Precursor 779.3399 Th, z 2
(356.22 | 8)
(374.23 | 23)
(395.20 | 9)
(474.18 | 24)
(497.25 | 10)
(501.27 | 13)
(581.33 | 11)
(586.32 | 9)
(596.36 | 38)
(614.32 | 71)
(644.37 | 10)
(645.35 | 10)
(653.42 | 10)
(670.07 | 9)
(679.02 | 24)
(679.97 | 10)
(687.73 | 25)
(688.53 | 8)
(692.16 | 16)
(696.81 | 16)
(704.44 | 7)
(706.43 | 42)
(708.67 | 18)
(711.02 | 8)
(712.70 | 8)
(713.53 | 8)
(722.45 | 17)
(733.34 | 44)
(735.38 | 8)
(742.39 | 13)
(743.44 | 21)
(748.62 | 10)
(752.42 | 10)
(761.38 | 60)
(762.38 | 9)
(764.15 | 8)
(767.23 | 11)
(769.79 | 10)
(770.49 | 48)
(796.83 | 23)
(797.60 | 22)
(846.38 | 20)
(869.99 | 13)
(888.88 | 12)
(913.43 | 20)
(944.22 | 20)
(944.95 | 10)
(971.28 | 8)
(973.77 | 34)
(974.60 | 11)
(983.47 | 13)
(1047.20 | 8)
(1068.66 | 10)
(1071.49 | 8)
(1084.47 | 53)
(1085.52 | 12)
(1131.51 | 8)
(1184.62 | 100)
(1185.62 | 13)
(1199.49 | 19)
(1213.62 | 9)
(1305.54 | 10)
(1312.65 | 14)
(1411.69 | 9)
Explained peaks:
1084.47	y_10
1199.49	y_11 +D
722.45	y_13(2+) +PF
474.18	b_4
1131.51	b_10
1305.54	b_12 +SS
770.49	prec-18(2+)
1085.52	y_10 M+1
Plausible peptides:
  NPFDPSKTEDSSSF, fairly confident, 90%
Mods: none; Error: +1.4 ppm; Matched intensity: 16%; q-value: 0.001; Protein: Thyroxine-binding globulin (SERPINA7, P05543); Protein positions: 212-225; Taxon: Homo sapiens; Peptide ends: one end was not made by the enzyme; Residues whose order the peaks leave open: P2-F3, P5-D10, S13-F14

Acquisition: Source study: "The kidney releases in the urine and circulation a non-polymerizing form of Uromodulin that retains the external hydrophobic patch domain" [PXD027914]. organism=Homo sapiens. Conditions of this sample: method: Orbitrap Fusion Lumos, chymotrypsin digest, CID. The sample was digested using chymotrypsin. Peptide fragmentation: CID. Fragment masses are of low resolution, good to about 0.5 m/z.